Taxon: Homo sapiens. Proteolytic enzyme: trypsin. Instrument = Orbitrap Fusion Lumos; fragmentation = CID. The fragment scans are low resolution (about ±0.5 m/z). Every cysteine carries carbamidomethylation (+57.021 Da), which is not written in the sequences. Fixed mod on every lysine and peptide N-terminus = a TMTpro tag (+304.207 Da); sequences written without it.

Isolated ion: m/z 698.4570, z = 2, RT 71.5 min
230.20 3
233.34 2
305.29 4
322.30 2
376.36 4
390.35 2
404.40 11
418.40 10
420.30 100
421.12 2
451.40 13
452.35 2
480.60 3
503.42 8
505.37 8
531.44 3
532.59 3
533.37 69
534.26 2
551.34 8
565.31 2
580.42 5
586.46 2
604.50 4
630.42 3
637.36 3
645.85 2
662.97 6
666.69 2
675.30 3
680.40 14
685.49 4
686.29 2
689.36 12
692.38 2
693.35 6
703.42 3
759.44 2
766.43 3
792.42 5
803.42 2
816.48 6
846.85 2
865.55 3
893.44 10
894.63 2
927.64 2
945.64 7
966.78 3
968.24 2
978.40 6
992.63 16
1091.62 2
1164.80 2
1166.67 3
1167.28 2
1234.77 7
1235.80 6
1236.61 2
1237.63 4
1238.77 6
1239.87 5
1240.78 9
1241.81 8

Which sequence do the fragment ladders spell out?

Precursor m/z = 698.4570, charge = 2+, neutral mass = 1394.899 Da.

y series, C-terminal residue first, counted from water plus a proton (19.018):
y1 451.40: +432.38 = K(+304.21)
y2 580.42: +129.02 = E
y3 693.35: +112.93 = L/I
y4 792.42: +99.07 = V
y5 893.44: +101.02 = T
y6 992.63: +99.19 = V
Last y -> MH+ (whole peptide): 403.28 = V with the terminal +304.21

Take a proton (1.007) as the start and read the b series from the N-terminus:
b1 404.40: +403.39 = V with the terminal +304.21
b2 503.42: +99.02 = V
b3 604.50: +101.08 = T
b4 703.42: +98.92 = V
b5 816.48: +113.06 = L/I
b6 945.64: +129.16 = E
Remaining mass between the last b ion and MH+ - H2O: 432.26 = K(+304.21)

Sequence matched: VVTVLEK (theoretical mass 1394.899 Da). Caveat: nothing in these steps tells L from I.

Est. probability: 98%
Assignments: y1 +K = 451.40 | y2 +E = 580.42 | y3 +L = 693.35 | y4 +V = 792.42 | y5 +T = 893.44 | y6 +V = 992.63 | b1 +V = 404.40 | b2 +V = 503.42 | b3 +T = 604.50 | b4 +V = 703.42 | b5 +L = 816.48 | b6 +E = 945.64 | b3-H2O = 586.46 | b4-H2O = 685.49 | b6-H2O = 927.64 | a1 = 376.36 | parent-H2O 2+ = 689.36 | y1 M+1 = 452.35 | y5 M+1 = 894.63